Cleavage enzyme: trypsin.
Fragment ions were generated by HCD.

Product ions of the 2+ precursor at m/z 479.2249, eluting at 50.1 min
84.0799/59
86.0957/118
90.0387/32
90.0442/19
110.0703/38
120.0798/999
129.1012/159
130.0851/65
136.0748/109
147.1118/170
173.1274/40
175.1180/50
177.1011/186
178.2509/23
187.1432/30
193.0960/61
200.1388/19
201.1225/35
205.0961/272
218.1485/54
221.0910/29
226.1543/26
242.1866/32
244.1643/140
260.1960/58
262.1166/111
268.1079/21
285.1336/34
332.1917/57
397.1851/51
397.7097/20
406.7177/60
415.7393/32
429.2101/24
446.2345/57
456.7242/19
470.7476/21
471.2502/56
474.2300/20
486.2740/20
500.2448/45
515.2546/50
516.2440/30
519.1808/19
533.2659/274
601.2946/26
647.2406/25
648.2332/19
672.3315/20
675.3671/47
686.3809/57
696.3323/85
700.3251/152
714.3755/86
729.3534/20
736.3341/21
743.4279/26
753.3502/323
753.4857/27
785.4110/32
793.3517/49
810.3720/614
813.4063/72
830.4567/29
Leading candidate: FGGYSNNAK, 0.99
Modified residues: none | Elemental formula: C42H60N12O14 | Calculated monoisotopic mass: 956.4352 Da | Precursor error: +0.1 ppm | Intensity explained: 70% | Bond coverage: 8 of 8 | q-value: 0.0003 | Order taken from the database: none
Peaks accounted for:
ion	m/z
imm(K-NH3)	84.0799
imm(F)	120.0798
y1-H2O	129.1012
y1-NH3	130.0851
imm(Y)	136.0748
y1	147.1118
a2	177.1011
internal GY-CO	193.0960
y2-H2O	200.1388
y2-NH3	201.1225
b2	205.0961
y2	218.1485
internal GY	221.0910
b3	262.1166
y3	332.1917
y4-NH3	429.2101
y4	446.2345
y5-H2O	515.2546
y5-NH3	516.2440
y5	533.2659
y6	696.3323
y7	753.3502
y8-NH3	793.3517
y8	810.3720